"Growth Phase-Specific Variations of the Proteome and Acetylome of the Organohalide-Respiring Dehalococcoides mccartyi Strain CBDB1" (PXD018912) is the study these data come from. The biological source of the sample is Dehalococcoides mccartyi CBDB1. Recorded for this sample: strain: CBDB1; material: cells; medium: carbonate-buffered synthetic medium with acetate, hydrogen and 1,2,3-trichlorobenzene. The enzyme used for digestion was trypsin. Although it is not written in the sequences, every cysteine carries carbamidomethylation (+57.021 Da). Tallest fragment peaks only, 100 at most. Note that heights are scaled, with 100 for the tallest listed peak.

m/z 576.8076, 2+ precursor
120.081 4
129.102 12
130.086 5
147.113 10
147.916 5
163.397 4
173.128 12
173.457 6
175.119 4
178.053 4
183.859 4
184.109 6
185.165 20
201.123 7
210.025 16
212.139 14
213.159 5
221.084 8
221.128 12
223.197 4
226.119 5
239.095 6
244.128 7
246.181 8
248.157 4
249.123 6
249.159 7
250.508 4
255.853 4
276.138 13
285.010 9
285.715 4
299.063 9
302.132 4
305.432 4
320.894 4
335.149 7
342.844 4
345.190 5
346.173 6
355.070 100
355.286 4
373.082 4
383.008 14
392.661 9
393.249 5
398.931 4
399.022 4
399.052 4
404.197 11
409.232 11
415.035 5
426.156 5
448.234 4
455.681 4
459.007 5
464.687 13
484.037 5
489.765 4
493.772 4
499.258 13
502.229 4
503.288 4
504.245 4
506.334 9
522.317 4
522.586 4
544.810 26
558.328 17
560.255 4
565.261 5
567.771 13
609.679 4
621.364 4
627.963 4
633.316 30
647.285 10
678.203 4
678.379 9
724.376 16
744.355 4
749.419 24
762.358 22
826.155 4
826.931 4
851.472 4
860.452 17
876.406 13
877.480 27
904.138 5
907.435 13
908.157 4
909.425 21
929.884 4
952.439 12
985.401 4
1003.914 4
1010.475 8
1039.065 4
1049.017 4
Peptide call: M[Oxidation]KQAGDLFVK
Chance of being right: 99%
Lower-ranked matches: none
Molecular formula: C51H85N13O15S; Calculated mass: 1151.6009 Da; Precursor error: -0.2 ppm; Bond coverage: 9 of 9; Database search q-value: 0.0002; Precursor neutral mass: 1151.601 Da; Residues the ladder does not order: none
Marked peaks: imm. F at 120.081, y1-H2O at 129.102, y1-NH3 at 130.086, y1 at 147.113, b2-CH4SO at 212.139, y2 at 246.181, b2 at 276.138, y3 at 393.249, b3 at 404.197, y9^2+ at 503.288, y4 at 506.334, prec-CH4SO^2+ at 544.810, y5 at 621.364, b6 at 647.285, y6 at 678.379, y7 at 749.419, y8-NH3 at 860.452, y8 at 877.480, b8 at 907.435